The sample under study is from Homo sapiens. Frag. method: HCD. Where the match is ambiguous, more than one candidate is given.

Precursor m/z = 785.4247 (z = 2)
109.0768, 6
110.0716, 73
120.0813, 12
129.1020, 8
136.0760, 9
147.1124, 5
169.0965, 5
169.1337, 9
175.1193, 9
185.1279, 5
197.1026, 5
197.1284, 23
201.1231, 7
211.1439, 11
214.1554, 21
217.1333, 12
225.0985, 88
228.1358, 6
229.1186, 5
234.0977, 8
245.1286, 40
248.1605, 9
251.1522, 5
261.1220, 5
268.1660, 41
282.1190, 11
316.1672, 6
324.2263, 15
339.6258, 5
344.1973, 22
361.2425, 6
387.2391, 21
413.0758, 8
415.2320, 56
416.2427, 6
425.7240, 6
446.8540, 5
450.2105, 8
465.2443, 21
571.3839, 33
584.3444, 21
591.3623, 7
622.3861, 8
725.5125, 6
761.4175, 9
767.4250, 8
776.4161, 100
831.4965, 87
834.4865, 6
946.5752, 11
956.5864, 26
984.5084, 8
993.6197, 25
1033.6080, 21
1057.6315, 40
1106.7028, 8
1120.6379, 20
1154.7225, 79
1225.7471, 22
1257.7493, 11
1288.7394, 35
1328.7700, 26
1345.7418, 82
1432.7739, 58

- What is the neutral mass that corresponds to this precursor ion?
  With 1.00728 as the proton mass, (m/z − 1.00728) × 2 = 1568.835 Da.

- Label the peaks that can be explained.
  110.07 (immonium H) | 120.08 (immonium F) | 175.12 (y1) | 197.10 (a2) | 225.10 (b2) | 282.12 (b3) | 425.72 (b9²⁺) | 450.21 (b5) | 591.36 (y5) | 776.42 (prec-H2O²⁺) | 946.58 (y8) | 1033.61 (y9) | 1120.64 (y10) | 1288.74 (y12) | 1345.74 (y13) | 1432.77 (y14)

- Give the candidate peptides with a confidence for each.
  HSGPASSLIEVLFGR (0.99)